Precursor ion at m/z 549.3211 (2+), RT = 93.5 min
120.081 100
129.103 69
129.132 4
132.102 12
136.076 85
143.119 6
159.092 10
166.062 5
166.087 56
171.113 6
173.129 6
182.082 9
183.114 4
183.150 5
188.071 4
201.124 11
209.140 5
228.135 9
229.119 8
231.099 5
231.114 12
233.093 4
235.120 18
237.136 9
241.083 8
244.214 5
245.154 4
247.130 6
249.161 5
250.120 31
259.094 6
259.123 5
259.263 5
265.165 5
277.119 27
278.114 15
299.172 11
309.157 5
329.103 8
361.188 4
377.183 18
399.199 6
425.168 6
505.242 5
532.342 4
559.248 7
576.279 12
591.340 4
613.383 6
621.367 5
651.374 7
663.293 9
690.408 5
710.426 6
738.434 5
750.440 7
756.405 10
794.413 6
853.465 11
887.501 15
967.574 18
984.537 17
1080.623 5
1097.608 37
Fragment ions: 132.10 y1; 247.13 y2; 651.37 y5; 750.44 y6; 887.50 y7; 738.43 b6; 229.12 y2-H2O; 183.15 a2; 136.08 imm(Y)
ID: IPHVKYLDL
Reliability: 99%
Mods: none | Monoisotopic mass: 1096.6281 Da | Precursor error: -0.4 ppm | Matched intensity: 18% | Backbone bonds with an ion: 6 of 8 | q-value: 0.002 | Protein match: Toll-like receptor 8 (TLR8, Q9NR97) | Protein positions: 529-537 | Organism: Homo sapiens

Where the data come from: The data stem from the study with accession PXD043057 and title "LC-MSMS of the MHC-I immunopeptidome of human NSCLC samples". Organism: Homo sapiens. Recorded for this sample: material: lung tumor tissue; clinical group: non-small cell lung carcinoma; extract: MHC class I immunoprecipitation (W6/32), eluted peptides. Enzyme field: none; sample not digested. Instrument: orbitrap.